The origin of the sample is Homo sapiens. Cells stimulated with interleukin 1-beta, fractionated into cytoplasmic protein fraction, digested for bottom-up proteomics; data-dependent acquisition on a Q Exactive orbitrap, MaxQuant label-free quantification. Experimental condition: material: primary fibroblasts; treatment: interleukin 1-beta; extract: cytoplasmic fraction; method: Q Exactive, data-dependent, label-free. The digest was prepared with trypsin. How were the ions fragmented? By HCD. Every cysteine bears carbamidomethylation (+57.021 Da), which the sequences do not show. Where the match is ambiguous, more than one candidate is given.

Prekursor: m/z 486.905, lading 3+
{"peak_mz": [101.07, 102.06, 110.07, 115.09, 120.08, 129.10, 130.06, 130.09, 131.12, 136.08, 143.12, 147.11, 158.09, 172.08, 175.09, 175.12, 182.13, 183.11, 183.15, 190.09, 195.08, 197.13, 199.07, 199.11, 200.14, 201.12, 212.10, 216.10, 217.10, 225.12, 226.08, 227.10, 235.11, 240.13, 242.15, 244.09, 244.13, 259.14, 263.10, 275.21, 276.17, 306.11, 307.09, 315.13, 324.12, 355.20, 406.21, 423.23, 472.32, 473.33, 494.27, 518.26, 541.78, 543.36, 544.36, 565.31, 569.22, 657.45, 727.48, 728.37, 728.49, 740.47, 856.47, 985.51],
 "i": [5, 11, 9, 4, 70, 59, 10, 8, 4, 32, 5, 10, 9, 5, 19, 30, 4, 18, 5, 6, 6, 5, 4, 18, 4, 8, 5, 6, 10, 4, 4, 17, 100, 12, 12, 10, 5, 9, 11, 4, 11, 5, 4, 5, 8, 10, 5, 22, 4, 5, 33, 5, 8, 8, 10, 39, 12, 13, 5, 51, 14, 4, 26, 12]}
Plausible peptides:
- DFNPEKYAAFTR	0.99
Chemical formula: C67H95N17O20; Bond coverage: 10 of 11; Observed mass: 1457.693 Da
Ion assignments:
235.11 → a2
120.08 → immonium F
728.37 → y6
565.31 → y5
494.27 → y4
136.08 → immonium Y
175.12 → y1
856.47 → y7
423.23 → y3
199.11 → int PE-CO
227.10 → int PE
985.51 → y8
263.10 → b2
102.06 → immonium E
276.17 → y2
355.20 → int PEK
259.14 → y2-NH3
158.09 → y1-NH3
541.78 → y9^2+
406.21 → y3-NH3
212.10 → int NP
518.26 → int PEKY